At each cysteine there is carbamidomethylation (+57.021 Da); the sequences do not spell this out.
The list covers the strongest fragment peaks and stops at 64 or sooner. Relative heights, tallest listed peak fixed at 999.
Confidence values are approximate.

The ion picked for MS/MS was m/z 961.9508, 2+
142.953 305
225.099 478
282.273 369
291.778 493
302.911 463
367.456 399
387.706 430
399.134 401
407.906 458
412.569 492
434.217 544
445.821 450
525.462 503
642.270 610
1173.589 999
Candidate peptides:
#1 SHSSSYTPLPGSTYPEGR 60%
#2 something else 40%
Observed mass: 1921.887 Da
Peak labels:
  1173.589 y11+
  225.099 b2+

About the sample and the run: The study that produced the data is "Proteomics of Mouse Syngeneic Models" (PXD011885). The sample material stems from Mus musculus. Recorded for this sample: strain: A20; tumor type: B cell lymphoma; extract: membrane-enriched fraction. Digestion enzyme: trypsin. The peptide ions were fragmented by HCD; the mass spectrometer was Q Exactive.